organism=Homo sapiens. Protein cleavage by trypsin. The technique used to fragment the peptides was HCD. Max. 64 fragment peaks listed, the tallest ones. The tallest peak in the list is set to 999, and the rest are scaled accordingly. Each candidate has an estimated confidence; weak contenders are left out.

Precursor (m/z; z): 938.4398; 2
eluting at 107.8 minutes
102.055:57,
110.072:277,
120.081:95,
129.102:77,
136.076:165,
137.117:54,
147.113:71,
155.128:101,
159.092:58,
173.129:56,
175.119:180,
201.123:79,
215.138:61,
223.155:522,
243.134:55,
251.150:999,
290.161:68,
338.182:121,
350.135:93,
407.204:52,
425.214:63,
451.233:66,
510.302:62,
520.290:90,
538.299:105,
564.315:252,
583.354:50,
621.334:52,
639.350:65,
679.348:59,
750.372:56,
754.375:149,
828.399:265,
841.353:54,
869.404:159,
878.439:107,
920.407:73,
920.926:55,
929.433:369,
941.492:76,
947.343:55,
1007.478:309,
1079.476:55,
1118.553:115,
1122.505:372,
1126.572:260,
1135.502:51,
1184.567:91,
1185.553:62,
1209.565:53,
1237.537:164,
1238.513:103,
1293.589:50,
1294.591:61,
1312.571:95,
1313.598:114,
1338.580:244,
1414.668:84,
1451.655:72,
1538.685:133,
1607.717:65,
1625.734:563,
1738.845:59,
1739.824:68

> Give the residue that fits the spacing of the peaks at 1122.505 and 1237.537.
They sit 115.032 apart, and that matches aspartate (D) (residue mass 115.027).

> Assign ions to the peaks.
- Imm-E, 102.055
- Imm-H, 110.072
- Imm-F, 120.081
- internal LS-CO, 173.129
- y1, 175.119
- internal LS, 201.123
- internal LT, 215.138
- a2, 223.155
- b2, 251.150
- b3, 338.182
- b4-H2O, 407.204
- b4, 425.214
- y3, 451.233
- a5, 510.302
- b5-H2O, 520.290
- b5, 538.299
- y4, 564.315
- b6-H2O, 621.334
- b6, 639.350
- y5, 679.348
- y6, 750.372
- b7, 754.375
- b8, 869.404
- y7, 878.439
- prec-H2O 2+, 929.433
- y8, 1007.478
- y9, 1122.505
- y10, 1237.537
- b12, 1312.571
- y11, 1338.580
- y12, 1451.655
- y13, 1538.685
- y14-H2O, 1607.717
- y14, 1625.734
- y15, 1738.845

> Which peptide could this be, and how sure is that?
HLSSLTDN[+0.9840]EQADIFER (99%)

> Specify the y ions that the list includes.
y1, y3, y4, y5, y6, y7, y8, y9, y10, y11, y12, y13, y14 and y15.

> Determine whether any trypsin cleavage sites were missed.
Missed sites: 0.

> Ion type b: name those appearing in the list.
b2, b3, b4, b5, b6, b7, b8 and b12.

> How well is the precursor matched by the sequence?
Error +0.2 ppm vs. calculated m/z 938.4396.